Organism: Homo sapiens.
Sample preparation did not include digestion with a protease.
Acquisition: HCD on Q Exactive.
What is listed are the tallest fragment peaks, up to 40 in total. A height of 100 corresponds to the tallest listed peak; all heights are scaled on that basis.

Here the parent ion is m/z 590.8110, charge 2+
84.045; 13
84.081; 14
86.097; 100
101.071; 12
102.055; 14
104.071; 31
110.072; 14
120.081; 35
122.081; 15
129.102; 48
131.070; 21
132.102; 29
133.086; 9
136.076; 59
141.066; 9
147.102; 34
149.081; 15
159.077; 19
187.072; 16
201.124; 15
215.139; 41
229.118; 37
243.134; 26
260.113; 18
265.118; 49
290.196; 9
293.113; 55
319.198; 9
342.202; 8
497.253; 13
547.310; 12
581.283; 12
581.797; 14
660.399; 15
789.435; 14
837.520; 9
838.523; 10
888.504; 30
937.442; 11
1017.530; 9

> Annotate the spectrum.
- y3 +AKT, 319.20
- y5 +LD, 547.31
- y6 +I, 660.40
- y7 +E, 789.44
- y8 +V, 888.50
- b2 +YE, 293.11
- y1-H2O, 102.06
- a2, 265.12
- internal DA-CO, 159.08
- internal DA, 187.07
- internal EV-CO, 201.12
- internal EI-CO, 215.14
- internal EV, 229.12
- internal EI, 243.13
- internal VEI, 342.20
- immonium E-H2O, 84.05
- immonium K-NH3, 84.08
- immonium L/I, 86.10
- immonium Y, 136.08

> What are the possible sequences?
YEVEILDAKT (0.99)